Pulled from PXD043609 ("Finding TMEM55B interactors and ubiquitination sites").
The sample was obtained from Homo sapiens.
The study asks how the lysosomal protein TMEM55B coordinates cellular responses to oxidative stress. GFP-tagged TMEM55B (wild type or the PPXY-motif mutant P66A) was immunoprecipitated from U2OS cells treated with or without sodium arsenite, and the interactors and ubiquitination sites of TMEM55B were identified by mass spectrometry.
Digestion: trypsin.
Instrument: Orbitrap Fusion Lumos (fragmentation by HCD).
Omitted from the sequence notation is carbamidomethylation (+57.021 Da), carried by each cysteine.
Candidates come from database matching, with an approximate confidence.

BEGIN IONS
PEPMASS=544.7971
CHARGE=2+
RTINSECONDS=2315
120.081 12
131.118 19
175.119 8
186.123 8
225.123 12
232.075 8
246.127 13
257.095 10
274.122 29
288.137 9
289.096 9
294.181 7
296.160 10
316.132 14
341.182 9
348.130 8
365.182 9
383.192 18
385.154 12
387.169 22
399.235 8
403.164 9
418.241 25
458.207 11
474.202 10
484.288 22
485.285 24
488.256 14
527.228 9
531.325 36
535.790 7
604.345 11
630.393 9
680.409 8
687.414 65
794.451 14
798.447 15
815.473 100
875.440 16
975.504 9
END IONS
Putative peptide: LCQGVLGSVR
Probability: 0.99
Modified residues: only the fixed ones
Elemental formula: C45H81N15O14S
Mass error: -1.1 ppm
Matched intensity: 54%
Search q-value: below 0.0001
From protein: Rho guanine nucleotide exchange factor 40 (ARHGEF40, Q8TER5)
Taxon: Homo sapiens
Precursor neutral mass: 1087.580 Da
Residues whose order the peaks leave open: G7-V9
Peak labels:
* 175.12 = y1
* 418.24 = y4
* 531.33 = y5
* 630.39 = y6
* 687.41 = y7
* 815.47 = y8
* 975.50 = y9
* 488.26 = y9²⁺
* 274.12 = b2
* 798.45 = y8-NH3
* 399.24 = y8-H2O²⁺
* 385.15 = b3-NH3
* 246.13 = a2
* 535.79 = prec-H2O²⁺
* 289.10 = internal CQ